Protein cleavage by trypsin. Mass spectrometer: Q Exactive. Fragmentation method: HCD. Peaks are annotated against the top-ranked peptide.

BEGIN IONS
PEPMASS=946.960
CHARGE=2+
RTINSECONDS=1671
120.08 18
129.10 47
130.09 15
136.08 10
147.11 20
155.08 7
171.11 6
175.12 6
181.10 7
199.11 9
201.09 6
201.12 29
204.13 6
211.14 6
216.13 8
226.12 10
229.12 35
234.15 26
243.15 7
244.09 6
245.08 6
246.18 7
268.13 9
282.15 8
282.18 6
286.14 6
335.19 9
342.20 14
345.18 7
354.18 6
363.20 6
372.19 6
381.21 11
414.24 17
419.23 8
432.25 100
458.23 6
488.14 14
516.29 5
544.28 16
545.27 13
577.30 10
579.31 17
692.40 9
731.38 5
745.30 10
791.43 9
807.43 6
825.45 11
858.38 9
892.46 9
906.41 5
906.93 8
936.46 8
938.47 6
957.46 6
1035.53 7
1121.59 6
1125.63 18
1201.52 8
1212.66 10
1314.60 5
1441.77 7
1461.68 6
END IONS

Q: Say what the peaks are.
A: [(147.11, "y1 +K"), (234.15, "y2 +S"), (335.19, "y3 +T"), (432.25, "y4 +P"), (579.31, "y5 +F"), (692.40, "y6 +L"), (807.43, "y7 +D"), (936.46, "y8 +E"), (1035.53, "y9 +V"), (243.15, "b2 +KN"), (372.19, "b3 +E"), (745.30, "b6 +EED"), (858.38, "b7 +I"), (957.46, "b8 +V"), (1201.52, "b10 +ED"), (1314.60, "b11 +L"), (1461.68, "b12 +F"), (129.10, "y1-18"), (130.09, "y1-17"), (216.13, "y2-18"), (414.24, "y4-18"), (226.12, "b2-17"), (354.18, "b3-18"), (171.11, "internal PT-28"), (181.10, "internal PT-18"), (199.11, "internal PT"), (201.12, "internal DI-28"), (229.12, "internal DI"), (244.09, "internal NE"), (245.08, "internal ED"), (268.13, "internal PTS-18"), (286.14, "internal PTS"), (342.20, "internal IVE"), (120.08, "immonium F")]

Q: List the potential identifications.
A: {"KNEEEDIVEDLFPTSK": 0.99}

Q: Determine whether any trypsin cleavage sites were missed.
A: 1 skipped, after K1.

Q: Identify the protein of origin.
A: X-ray repair cross-complementing protein 5 (Xrcc5, P27641), residues 466 to 481.

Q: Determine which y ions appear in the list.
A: y1, y2, y3, y4, y5, y6, y7, y8 and y9.